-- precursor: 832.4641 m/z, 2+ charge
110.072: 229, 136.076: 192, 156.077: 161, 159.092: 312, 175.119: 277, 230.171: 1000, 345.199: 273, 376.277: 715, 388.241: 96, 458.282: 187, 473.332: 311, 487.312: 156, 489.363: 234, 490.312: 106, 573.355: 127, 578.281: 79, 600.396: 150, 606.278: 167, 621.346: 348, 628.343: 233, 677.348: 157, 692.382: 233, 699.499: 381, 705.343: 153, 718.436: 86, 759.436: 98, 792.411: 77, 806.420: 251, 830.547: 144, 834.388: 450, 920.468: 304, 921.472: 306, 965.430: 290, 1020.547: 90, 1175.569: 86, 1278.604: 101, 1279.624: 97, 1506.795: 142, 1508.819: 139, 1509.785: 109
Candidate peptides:
* [TMT6plex]-DC[Carbamidomethyl]TVEMPILK[TMT6plex], near certain
Mods: a TMT 6/10/11-plex tag on the N-terminus, carbamidomethylation on C2 and a TMT 6/10/11-plex tag on K10
Explained intensity: 46%
Bond coverage: 7 of 9
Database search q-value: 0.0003
Measured neutral mass: 1662.914 Da
Annotation:
230.171: cleaved tag
345.199: b1
376.277: y1
489.363: y2
578.281: a3
606.278: b3
677.348: a4
699.499: y4
705.343: b4
830.547: y5
834.388: b5
965.430: b6
1175.569: b8

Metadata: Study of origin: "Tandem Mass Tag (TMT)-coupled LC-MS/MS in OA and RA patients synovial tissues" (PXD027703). The sample material stems from Homo sapiens. Recorded for this sample: run type: fraction series; material: synovial tissue; mixed groups: rheumatoid arthritis pools and osteoarthritis pools; extract: high pH reversed-phase peptide fraction. The proteins had been digested by trypsin. Which instrument and fragmentation? Q Exactive and HCD.